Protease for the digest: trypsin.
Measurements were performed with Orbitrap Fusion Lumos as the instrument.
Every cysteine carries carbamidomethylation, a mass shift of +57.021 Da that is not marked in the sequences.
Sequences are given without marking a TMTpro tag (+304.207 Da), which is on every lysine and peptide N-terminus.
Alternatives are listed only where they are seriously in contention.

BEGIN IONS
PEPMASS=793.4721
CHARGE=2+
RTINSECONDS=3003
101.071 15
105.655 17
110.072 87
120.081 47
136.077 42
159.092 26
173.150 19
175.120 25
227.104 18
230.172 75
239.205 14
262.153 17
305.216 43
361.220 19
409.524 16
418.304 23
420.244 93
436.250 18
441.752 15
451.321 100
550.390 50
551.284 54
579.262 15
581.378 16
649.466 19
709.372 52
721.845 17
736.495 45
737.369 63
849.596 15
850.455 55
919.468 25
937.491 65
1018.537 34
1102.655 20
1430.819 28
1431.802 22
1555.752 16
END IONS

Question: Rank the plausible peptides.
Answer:
1. DMWLSVVK - 0.99

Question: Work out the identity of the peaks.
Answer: 451.32 y1 +K, 550.39 y2 +V, 649.47 y3 +V, 736.50 y4 +S, 849.60 y5 +L, 420.24 b1 +D, 551.28 b2 +M, 737.37 b3 +W, 850.46 b4 +L, 937.49 b5 +S, 919.47 b5-H2O, 1018.54 b6-H2O, 709.37 a3, 159.09 immonium W, 305.22 intact tag

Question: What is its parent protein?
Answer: Monoacylglycerol lipase ABHD6 (Abhd6, Q8R2Y0), residues 85 to 92.

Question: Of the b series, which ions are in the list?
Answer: b1, b2, b3, b4 and b5.

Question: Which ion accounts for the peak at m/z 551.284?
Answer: The peak at m/z 551.284 comes from b2, that is, the first 2 residues (DM), charge 1+.

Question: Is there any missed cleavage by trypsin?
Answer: None present.